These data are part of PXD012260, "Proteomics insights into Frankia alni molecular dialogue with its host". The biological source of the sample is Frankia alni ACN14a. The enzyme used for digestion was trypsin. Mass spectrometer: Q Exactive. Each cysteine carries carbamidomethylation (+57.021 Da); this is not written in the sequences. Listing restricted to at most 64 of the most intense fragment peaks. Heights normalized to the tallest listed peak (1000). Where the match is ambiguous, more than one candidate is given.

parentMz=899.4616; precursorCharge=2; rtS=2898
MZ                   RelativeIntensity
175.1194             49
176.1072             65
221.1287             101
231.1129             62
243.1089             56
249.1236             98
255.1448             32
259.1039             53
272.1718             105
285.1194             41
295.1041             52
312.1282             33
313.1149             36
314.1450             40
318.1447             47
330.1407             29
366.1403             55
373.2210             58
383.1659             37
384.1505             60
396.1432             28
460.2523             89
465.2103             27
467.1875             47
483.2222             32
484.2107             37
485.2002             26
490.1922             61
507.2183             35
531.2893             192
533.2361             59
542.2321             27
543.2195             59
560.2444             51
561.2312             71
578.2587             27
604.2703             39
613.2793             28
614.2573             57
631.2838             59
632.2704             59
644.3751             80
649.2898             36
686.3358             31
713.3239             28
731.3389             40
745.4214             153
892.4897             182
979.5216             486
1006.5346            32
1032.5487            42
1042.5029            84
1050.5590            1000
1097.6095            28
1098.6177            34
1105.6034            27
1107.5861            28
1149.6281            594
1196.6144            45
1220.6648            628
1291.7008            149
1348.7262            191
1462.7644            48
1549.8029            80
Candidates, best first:
1. FTSNGAAVASFTIASTPR - very high
Modifications: none | Elemental formula: C79H124N22O26 | Backbone bonds with an ion: 16 of 17 | Protein's organism: Frankia alni | Measured neutral mass: 1796.909 Da
Peaks accounted for: 175.1194 [y_1]; 221.1287 [a_2]; 231.1129 [b_2-H2O]; 243.1089 [internal-NGA]; 249.1236 [b_2]; 255.1448 [y_2-NH3]; 259.1039 [internal-SNG]; 272.1718 [y_2]; 314.1450 [internal-NGAA]; 318.1447 [b_3-H2O]; 330.1407 [internal-SNGA]; 373.2210 [y_3]; 460.2523 [y_4]; 490.1922 [b_5-NH3]; 507.2183 [b_5]; 531.2893 [y_5]; 560.2444 [b_6-H2O]; 561.2312 [b_6-NH3]; 578.2587 [b_6]; 631.2838 [b_7-H2O]; 632.2704 [b_7-NH3]; 644.3751 [y_6]; 649.2898 [b_7]; 731.3389 [b_8-NH3]; 745.4214 [y_7]; 892.4897 [y_8]; 979.5216 [y_9]; 1032.5487 [y_10-H2O]; 1050.5590 [y_10]; 1149.6281 [y_11]; 1220.6648 [y_12]; 1291.7008 [y_13]; 1348.7262 [y_14]; 1462.7644 [y_15]; 1549.8029 [y_16]